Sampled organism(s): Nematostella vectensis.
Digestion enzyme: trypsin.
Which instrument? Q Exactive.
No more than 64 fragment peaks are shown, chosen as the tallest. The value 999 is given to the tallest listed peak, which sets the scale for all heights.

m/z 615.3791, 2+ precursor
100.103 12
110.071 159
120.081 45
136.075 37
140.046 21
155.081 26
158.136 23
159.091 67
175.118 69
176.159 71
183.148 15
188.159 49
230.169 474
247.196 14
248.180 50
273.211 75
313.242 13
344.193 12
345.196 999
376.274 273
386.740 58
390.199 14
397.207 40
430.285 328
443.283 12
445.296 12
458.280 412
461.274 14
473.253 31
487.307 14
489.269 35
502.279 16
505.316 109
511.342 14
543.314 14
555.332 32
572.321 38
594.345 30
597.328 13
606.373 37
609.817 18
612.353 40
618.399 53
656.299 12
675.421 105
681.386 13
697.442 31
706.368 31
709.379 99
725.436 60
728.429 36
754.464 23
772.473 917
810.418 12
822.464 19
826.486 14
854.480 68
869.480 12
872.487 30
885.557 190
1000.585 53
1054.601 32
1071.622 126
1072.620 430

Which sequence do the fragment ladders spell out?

Given a precursor m/z of 615.3791 and a charge of 2+, the neutral mass equals 1228.744 Da.

y-ion series, C-terminus onward, starting at 19.018 (water plus a proton):
y1 376.274: +357.256 = K(+229.16)
y2 505.316: +129.042 = E
y3 618.399: +113.083 = L/I
y4 675.421: +57.022 = G
y5 772.473: +97.052 = P
y6 885.557: +113.084 = L/I
Whole peptide (MH+) minus the last y ion: 344.19 = D with the terminal +229.16

b ladder from the N-terminus, baseline proton = 1.007:
b1 345.196: +344.189 = D with the terminal +229.16
b2 458.280: +113.084 = L/I
b3 555.332: +97.052 = P
b4 612.353: +57.021 = G
b5 725.436: +113.083 = L/I
b6 854.480: +129.044 = E
Mass difference, last b ion to MH+ minus H2O: 357.26 = K(+229.16)

Answer: the peptide is [TMT6plex]-DIPGLEK[TMT6plex], with calculated mass 1228.743 Da. These steps cannot tell L from I.

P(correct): 99%
Annotation: 345.196 = b1 | 772.473 = y5 | 230.169 = tag ion | 458.280 = b2 | 430.285 = a2 | 376.274 = y1 | 885.557 = y6 | 505.316 = y2 | 675.421 = y4 | 854.480 = b6 | 725.436 = b5 | 386.740 = y5(2+) | 618.399 = y3 | 397.207 = int. PGLE | 612.353 = b4 | 606.373 = precursor-18(2+) | 555.332 = b3 | 697.442 = a5 | 594.345 = b4-18 | 155.081 = int. PG | 754.464 = y5-18 | 487.307 = y2-18 | 826.486 = a6 | 443.283 = y6(2+)